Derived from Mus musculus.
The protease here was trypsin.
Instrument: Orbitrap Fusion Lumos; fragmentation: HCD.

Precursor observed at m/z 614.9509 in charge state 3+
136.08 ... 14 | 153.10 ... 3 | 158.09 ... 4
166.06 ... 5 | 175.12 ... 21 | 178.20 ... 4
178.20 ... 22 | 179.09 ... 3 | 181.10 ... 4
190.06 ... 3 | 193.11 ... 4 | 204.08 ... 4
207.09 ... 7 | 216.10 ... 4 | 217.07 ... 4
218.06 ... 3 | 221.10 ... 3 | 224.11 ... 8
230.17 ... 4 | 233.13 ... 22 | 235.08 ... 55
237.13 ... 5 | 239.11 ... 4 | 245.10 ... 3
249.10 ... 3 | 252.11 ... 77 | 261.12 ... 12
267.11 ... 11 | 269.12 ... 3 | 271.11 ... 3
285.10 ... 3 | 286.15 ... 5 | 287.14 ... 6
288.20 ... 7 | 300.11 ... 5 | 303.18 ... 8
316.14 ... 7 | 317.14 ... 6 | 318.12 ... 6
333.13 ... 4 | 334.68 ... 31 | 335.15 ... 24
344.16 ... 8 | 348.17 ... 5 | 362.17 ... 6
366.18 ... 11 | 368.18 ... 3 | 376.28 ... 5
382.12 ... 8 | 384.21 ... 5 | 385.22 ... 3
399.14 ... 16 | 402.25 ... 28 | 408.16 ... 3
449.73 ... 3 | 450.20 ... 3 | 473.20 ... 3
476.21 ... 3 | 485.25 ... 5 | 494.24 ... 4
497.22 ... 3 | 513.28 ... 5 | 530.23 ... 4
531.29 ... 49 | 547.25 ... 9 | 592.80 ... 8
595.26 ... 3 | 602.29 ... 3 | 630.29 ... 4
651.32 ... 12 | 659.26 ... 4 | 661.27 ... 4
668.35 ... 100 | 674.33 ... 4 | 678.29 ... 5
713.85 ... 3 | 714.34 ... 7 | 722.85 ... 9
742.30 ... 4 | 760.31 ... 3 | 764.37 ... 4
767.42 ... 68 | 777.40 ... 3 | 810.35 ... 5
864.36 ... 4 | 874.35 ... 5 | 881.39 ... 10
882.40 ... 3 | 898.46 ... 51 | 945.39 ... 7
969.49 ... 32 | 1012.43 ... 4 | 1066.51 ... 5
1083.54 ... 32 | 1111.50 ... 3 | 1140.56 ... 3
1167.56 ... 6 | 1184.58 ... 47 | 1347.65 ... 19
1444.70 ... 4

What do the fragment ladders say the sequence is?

Given a precursor m/z of 614.9509 and a charge of 3+, the neutral mass equals 1841.831 Da.

y series, read from the C-terminus, starting from water plus a proton (19.018):
y1 175.12: +156.10 = R
y2 303.18: +128.06 = Q
y3 402.25: +99.07 = V
y4 531.29: +129.04 = E
y5 668.35: +137.06 = H
y6 767.42: +99.07 = V
y7 898.46: +131.04 = M
y8 969.49: +71.03 = A
y9 1083.54: +114.05 = N
y10 1184.58: +101.04 = T
y11 1347.65: +163.07 = Y
y12 1444.70: +97.05 = P
Between the last y ion and the whole peptide (MH+): 398.14 = a gap, left open

The b series is read from the N-terminus and starts from a proton (1.007):
b2 252.11: +251.10 = possibly H + N (order not shown)
b3 399.14: +147.03 = M(+15.99)
b5 659.26: +260.12 = possibly L/I + M(+15.99), or P + Y (order not shown)
b6 760.31: +101.05 = T
b7 874.35: +114.04 = N
b8 945.39: +71.04 = A

Combined: (251.10 Da)M(+15.99)PYTNAMVHEVQR. These steps give only the mass of each gap.

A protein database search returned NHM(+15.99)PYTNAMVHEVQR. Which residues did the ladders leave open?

Gap 251.10 -> NH (251.102)
Calculated mass 1841.830 Da; observed 1841.831 Da.

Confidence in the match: 99%
What each peak is:
Imm-Y 136.08
y1-NH3 158.09
y1 175.12
internal TN 216.10
a2 224.11
internal PY-CO 233.13
b2-NH3 235.08
internal VH 237.13
internal HE-CO 239.11
internal M(+15.99)P 245.10
internal HE-H2O 249.10
b2 252.11
internal PY 261.12
internal HE 267.11
internal TNA-H2O 269.12
internal HM(+15.99) 285.10
y2-NH3 286.15
internal TNA 287.14
y2 303.18
y5^2 334.68
b3-CH4SO 335.15
internal PYT-H2O 344.16
internal VHE-H2O 348.17
internal PYT 362.17
internal VHE 366.18
internal MVH 368.18
b3-NH3 382.12
y6^2 384.21
y3-NH3 385.22
b3 399.14
y3 402.25
internal M(+15.99)PY 408.16
y7^2 449.73
internal YTNA 450.20
b8^2 473.20
internal PYTN 476.21
y8^2 485.25
internal HEVQ 494.24
internal MVHE 497.22
y4-H2O 513.28
y4 531.29
internal PYTNA 547.25
y10^2 592.80
b5-CH4SO 595.26
y5-NH3 651.32
b5 659.26
y5 668.35
y11^2 674.33
internal PYTNAM 678.29
y12-H2O^2 713.85
y12-NH3^2 714.34
y12^2 722.85
b6-H2O 742.30
b6 760.31
y6 767.42
b7-CH4SO 810.35
b7 874.35
b8-CH4SO 881.39
y7 898.46
b8 945.39
y8 969.49
b9-CH4SO 1012.43
y9-NH3 1066.51
y9 1083.54
b10-CH4SO 1111.50
y10-NH3 1167.56
y10 1184.58
y11 1347.65
y12 1444.70